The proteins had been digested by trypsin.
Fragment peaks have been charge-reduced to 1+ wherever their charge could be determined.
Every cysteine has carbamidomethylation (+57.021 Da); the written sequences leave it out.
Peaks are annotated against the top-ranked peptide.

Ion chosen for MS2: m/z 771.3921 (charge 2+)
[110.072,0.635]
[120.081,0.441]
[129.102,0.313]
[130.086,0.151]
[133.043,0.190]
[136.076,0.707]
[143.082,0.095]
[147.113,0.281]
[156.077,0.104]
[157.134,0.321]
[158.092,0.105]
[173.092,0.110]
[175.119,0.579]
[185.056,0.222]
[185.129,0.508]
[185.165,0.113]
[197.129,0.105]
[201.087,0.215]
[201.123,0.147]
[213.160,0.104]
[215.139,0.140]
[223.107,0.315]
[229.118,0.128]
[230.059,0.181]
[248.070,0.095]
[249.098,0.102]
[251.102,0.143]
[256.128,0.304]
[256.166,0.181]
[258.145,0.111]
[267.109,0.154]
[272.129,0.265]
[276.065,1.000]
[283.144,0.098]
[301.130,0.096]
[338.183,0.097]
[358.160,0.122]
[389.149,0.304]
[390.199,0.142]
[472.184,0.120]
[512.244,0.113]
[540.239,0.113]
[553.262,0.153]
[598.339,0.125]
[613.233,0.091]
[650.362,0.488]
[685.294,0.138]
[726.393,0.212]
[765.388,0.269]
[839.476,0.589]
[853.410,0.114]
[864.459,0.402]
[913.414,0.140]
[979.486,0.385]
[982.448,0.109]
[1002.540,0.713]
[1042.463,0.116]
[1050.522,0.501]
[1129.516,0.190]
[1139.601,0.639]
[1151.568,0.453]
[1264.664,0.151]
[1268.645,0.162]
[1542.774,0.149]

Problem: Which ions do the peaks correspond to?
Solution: 110.072 is Imm-H | 120.081 is Imm-F | 136.076 is Imm-Y | 158.092 is y1-17 | 175.119 is y1 | 256.128 is b3-18 | 338.183 is y2 | 512.244 is a5 | 540.239 is b5 | 598.339 is y4 | 685.294 is b6-18 | 726.393 is y5 | 839.476 is y6 | 1002.540 is y7 | 1139.601 is y8 | 1268.645 is y9

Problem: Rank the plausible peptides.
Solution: {"SSVEHYLQFLYR": "near certain, 99%"}

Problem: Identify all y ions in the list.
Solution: y1, y2, y4, y5, y6, y7, y8 and y9.

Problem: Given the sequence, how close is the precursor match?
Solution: The expected m/z is 771.3910, making the error +1.4 ppm.